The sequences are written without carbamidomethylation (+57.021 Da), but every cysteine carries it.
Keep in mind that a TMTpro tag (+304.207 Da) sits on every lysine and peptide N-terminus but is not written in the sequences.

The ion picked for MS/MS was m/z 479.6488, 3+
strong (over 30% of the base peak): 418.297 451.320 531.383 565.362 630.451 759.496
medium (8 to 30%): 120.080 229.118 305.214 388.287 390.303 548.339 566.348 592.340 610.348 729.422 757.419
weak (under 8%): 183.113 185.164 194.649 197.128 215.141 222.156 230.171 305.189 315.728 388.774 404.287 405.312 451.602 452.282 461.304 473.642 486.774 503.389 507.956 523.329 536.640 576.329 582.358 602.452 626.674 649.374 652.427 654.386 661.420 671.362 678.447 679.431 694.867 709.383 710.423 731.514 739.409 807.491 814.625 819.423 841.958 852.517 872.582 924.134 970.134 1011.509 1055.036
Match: ILVEINK (0.65); LLVELNK (0.35)
Leucine and isoleucine cannot be told apart here.
Neutral mass: 1435.925 Da
Peak identities under the best match: b2 (531.383) | b4 (759.496) | y2 (565.362) | b3 (630.451) | y1 (451.320) | b1 (418.297) | tag ion (305.214) | y2-NH3 (548.339) | a1 (390.303) | int(VE) (229.118) | y3 (678.447) | y3-NH3 (661.420) | a2 (503.389) | a3 (602.452) | y4 (807.491) | b5 (872.582) | parent-H2O^3 (473.642)

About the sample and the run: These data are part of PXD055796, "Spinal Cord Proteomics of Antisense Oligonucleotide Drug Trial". The sample originates from Homo sapiens. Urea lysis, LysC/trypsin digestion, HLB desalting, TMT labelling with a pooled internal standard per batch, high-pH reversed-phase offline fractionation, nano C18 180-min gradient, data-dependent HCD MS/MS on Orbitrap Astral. Sample details: run type: fraction series; material: spinal cord tissue; extract: high-pH reversed-phase peptide fraction; fraction: 23. The proteins underwent trypsin digestion. How were the spectra acquired? On Orbitrap Astral, using HCD.